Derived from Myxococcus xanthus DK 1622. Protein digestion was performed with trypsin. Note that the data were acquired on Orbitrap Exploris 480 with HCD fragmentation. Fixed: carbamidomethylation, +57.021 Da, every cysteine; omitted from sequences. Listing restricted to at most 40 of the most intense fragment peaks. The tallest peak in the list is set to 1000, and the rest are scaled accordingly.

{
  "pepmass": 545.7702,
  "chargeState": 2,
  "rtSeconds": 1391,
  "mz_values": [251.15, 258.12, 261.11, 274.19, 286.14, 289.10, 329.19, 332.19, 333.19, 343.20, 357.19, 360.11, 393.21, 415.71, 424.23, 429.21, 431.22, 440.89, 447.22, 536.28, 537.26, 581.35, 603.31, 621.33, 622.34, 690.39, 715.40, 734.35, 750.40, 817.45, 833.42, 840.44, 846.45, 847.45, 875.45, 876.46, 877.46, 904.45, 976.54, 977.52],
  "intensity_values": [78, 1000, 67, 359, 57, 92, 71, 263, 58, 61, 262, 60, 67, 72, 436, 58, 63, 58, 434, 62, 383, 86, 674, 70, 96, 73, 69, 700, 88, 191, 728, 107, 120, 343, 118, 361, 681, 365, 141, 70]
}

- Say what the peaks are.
  258.12 -> b2+; 332.19 -> y4+; 357.19 -> b3+; 447.22 -> y5+; 537.26 -> precursor-NH3++; 603.31 -> y7+; 734.35 -> y8+; 833.42 -> y9+; 904.45 -> y10+

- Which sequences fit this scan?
  WAVMGVN(deam)GAGK - 0.99

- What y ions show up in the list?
  y4, y5, y7, y8, y9 and y10.

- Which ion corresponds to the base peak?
  The peak at m/z 258.12 is the ion b2+, which here means the first 2 residues (WA), charge 1+.

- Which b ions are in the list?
  b2 and b3.